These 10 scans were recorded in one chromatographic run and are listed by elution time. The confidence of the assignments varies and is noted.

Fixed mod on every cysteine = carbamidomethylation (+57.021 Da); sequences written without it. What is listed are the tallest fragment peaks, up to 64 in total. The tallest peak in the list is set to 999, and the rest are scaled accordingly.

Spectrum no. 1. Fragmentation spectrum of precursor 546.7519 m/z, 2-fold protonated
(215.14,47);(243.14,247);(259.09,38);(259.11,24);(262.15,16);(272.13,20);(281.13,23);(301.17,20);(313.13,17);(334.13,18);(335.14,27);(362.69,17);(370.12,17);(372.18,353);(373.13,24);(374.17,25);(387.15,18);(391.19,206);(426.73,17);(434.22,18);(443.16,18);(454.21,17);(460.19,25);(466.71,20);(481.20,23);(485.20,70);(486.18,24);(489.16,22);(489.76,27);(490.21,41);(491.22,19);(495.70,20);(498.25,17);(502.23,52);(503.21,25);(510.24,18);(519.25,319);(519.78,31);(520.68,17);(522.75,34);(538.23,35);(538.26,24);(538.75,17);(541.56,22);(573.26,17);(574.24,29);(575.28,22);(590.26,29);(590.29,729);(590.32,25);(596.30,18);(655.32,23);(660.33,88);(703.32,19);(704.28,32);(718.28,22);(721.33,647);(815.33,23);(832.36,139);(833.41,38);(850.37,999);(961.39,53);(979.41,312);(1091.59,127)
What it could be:
1. LEEMAQESR | 0.99
Marked peaks: 850.37: y7; 590.29: y5; 721.33: y6; 372.18: b3; 519.25: y4; 979.41: y8; 243.14: b2; 391.19: y3; 832.36: y7-H2O; 485.20: b4-H2O; 502.23: y4-NH3; 215.14: a2; 490.21: y8(2+); 259.09: int. EE; 538.23: precursor-NH3(2+); 503.21: b4; 374.17: y3-NH3; 460.19: int. EMAQ; 481.20: y8-H2O(2+); 703.32: y6-H2O; 573.26: y5-NH3; 262.15: y2

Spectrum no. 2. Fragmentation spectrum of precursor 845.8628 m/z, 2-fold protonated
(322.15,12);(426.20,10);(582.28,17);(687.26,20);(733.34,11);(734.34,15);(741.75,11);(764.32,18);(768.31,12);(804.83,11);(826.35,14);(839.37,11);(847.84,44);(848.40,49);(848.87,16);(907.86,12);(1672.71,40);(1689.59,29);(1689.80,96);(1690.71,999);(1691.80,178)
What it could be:
1. (pyro)-QADDDKGITTCPACR | 0.60
2. another sequence or form | 0.40
Marked peaks: 1690.71: precursor; 764.32: y6; 582.28: y10(2+); 826.35: b8

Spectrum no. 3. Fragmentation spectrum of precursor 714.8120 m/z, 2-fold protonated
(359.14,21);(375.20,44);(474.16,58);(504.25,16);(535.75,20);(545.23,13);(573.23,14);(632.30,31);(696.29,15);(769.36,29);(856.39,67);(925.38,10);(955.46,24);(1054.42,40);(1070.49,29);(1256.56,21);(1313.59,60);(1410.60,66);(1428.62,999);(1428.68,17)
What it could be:
1. DGWDVSHQEPMK | 0.99
Marked peaks: 1428.62: precursor; 856.39: y7; 1313.59: y11; 474.16: b4; 375.20: y3; 1054.42: b9; 632.30: y5; 1070.49: y9; 769.36: y6; 955.46: y8; 1256.56: y10; 359.14: b3; 535.75: y9(2+); 504.25: y4; 573.23: b5; 545.23: a5; 925.38: b8

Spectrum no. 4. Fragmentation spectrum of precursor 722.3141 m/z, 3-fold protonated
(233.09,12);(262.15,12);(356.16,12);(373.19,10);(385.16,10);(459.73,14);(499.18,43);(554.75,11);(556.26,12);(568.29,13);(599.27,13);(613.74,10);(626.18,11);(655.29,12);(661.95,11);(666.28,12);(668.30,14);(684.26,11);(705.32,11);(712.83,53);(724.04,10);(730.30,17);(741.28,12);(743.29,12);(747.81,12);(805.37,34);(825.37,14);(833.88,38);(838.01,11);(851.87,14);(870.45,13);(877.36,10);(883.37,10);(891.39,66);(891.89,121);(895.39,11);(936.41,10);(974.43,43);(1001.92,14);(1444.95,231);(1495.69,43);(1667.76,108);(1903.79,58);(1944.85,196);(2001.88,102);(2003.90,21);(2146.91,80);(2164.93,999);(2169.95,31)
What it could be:
1. YGYDGNANLREEQMFDSR | 0.99
Marked peaks: 2164.93: precursor; 1944.85: y16; 891.89: y15(2+) iso1; 2001.88: y17; 891.39: y15(2+); 1903.79: b16; 712.83: y11(2+); 499.18: b4; 1495.69: y12; 833.88: y14(2+); 805.37: y13(2+); 825.37: y14-NH3(2+); 599.27: y9(2+); 741.28: b7; 655.29: y5; 262.15: y2; 356.16: a3

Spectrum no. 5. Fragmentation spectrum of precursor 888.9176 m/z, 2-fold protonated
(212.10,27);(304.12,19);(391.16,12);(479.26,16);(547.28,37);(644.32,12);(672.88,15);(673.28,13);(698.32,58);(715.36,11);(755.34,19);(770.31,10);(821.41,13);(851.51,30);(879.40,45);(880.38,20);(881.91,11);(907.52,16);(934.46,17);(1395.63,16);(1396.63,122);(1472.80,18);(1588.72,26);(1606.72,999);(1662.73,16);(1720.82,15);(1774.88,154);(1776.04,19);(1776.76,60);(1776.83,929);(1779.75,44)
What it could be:
1. GIPNPGCFNSSVTGGNAK | 0.90
Marked peaks: 1606.72: y16; 1776.83: precursor; 698.32: y14(2+); 547.28: y6; 212.10: int. PN; 1588.72: y16-H2O; 755.34: y15(2+); 934.46: y10; 1395.63: y14; 479.26: b5; 673.28: int. PNPGCF

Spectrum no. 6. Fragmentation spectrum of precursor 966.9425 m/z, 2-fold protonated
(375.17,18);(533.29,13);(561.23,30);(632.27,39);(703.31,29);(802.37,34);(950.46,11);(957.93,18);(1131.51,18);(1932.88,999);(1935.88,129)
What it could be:
1. MKDADAAVFCYQEVASK | 0.90
Marked peaks: 1932.88: precursor; 632.27: b6; 802.37: b8; 561.23: b5; 703.31: b7; 1131.51: y9; 375.17: b3; 957.93: precursor-H2O(2+); 533.29: y5

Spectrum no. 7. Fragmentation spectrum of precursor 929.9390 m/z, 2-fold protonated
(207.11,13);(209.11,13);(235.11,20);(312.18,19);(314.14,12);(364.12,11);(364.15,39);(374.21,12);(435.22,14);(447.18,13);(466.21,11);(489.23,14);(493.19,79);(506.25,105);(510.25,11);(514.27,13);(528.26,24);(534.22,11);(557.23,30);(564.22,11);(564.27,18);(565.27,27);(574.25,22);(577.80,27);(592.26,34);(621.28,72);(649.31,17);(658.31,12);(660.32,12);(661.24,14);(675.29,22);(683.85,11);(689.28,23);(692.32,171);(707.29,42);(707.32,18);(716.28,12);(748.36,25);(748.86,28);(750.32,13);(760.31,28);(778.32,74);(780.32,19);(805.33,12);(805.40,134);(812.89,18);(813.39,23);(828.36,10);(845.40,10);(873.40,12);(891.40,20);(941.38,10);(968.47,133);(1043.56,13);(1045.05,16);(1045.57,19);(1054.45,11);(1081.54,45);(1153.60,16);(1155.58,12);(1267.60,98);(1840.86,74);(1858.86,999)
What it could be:
1. SFEEVDALYIADGHHR | 0.99
Marked peaks: 1858.86: precursor; 692.32: y6; 805.40: y7; 968.47: y8; 506.25: y4; 1267.60: y11; 493.19: b4; 778.32: b7; 621.28: y5; 1081.54: y9; 707.29: b6; 364.15: b3; 592.26: b5; 748.86: y13(2+) iso1; 760.31: b7-H2O; 748.36: y13(2+); 689.28: b6-H2O; 813.39: y14(2+) iso1; 574.25: b5-H2O; 675.29: y6-NH3; 891.40: b8; 235.11: b2; 312.18: y2; 812.89: y14(2+); 564.27: a5; 489.23: y4-NH3; 207.11: a2; 750.32: a7; 873.40: b8-H2O; 1054.45: b9; 683.85: y12(2+)

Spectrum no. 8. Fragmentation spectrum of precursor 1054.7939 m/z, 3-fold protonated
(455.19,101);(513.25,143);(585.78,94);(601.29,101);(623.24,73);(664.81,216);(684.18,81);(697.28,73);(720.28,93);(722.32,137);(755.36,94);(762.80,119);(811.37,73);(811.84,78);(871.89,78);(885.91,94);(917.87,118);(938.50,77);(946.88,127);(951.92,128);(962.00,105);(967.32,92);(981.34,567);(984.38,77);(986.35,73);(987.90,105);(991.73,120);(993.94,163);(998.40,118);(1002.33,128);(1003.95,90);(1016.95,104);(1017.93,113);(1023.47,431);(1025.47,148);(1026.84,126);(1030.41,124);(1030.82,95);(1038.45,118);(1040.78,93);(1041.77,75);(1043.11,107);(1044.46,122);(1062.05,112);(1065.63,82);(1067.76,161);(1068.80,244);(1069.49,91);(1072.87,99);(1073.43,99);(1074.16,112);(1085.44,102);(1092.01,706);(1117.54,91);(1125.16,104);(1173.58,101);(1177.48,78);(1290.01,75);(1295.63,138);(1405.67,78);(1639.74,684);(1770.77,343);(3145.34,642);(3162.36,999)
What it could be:
1. MMCGEGDSIPVSQMPVDGTFPNGTSQYEK | 0.90
Marked peaks: 3162.36: precursor; 1639.74: y15; 981.34: b9; 1023.47: y9; 1770.77: y16; 664.81: y12(2+); 722.32: y13(2+); 455.19: y8-NH3(2+); 585.78: y10(2+); 755.36: y6; 885.91: y16(2+); 1177.48: b11; 811.37: y15-H2O(2+)

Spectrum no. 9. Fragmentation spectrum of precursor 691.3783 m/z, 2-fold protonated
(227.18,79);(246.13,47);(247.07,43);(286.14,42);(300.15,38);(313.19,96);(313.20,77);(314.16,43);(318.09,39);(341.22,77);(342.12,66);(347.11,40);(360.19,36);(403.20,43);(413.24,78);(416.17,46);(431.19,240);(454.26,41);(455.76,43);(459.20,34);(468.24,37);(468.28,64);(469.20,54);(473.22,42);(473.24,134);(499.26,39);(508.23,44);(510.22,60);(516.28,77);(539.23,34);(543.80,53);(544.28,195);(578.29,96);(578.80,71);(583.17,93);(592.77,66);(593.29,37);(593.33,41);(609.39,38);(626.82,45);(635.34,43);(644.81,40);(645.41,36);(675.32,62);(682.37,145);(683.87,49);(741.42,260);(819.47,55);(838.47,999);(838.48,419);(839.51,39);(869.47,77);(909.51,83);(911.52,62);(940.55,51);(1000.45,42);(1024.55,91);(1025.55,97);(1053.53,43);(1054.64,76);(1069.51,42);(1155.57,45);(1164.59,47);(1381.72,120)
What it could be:
1. LLMDAPPADVIAR | 0.90
Marked peaks: 838.48: y8; 741.42: y7; 431.19: int. LMDA; 544.28: b5; 682.37: precursor-H2O(2+); 473.24: b4; 1025.55: y10 iso1; 578.29: y11(2+); 1024.55: y10; 909.51: y9; 227.18: b2; 1155.57: y11; 286.14: int. ADV; 593.33: int. PPADVI

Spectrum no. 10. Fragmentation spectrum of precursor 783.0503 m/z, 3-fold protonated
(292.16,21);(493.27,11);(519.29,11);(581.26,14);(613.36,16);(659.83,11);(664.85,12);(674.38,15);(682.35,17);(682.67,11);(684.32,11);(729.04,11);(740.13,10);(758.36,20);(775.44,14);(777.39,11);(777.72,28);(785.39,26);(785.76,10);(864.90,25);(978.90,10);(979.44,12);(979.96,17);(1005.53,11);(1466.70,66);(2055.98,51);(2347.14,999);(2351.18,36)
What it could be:
1. YKVDLFDVPLHYNM(ox)YQASK | 0.60
2. another sequence or form | 0.40
Marked peaks: 2347.14: precursor; 1466.70: y12; 2055.98: y17; 864.90: y14(2+); 292.16: b2; 684.32: y11(2+)

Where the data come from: Species: Akkermansia muciniphila ATCC BAA-835. Recorded for this sample: strain: ATCC BAA-835; treatment: monoculture; medium: BHI base medium; material: cell pellet; time: 24 h. Proteolysis: trypsin. MS instrument: timsTOF Pro.